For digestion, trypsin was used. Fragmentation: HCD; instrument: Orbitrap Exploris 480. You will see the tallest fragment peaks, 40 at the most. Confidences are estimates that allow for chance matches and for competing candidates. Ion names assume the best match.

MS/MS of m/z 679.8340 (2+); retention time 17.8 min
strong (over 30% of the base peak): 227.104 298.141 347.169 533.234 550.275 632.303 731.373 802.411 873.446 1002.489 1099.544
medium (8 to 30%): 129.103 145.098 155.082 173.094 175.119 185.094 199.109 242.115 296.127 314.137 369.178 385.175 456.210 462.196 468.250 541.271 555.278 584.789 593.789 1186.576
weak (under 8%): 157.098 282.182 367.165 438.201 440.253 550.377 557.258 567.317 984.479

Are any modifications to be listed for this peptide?
Modifications to report: none.

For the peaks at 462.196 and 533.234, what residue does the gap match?
Subtraction gives 71.038, which matches the residue mass of alanine (A) (71.037).

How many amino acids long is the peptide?
Peptide length = 14 residues.

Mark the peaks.
175.119: y1; 347.169: y3; 462.196: y4; 533.234: y5; 632.303: y6; 731.373: y7; 802.411: y8; 873.446: y9; 1002.489: y10; 1099.544: y11; 550.275: y11(2+); 1186.576: y12; 593.789: y12(2+); 173.094: b2; 557.258: b6; 984.479: y10-18; 541.271: y11-18(2+); 584.789: y12-18(2+); 155.082: b2-18; 242.115: b3-18; 145.098: a2; 157.098: internal SP-28; 185.094: internal SP; 199.109: internal PE-28; 227.104: internal PE; 296.127: internal SPE-18; 298.141: internal PEA; 314.137: internal SPE; 369.178: internal PEAA; 385.175: internal SPEA; 468.250: internal PEAAV; 567.317: internal PEAAVV

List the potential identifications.
ATSPEAAVVADGDR
Confidence: 99%
Close rivals: none

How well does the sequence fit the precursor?
+4.5 ppm, based on a calculated m/z of 679.8310.

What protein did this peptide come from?
Thiamine S protein (C3Y92_00785, A0A4P6HFC4, Solidesulfovibrio carbinolicus), residues 59 to 72.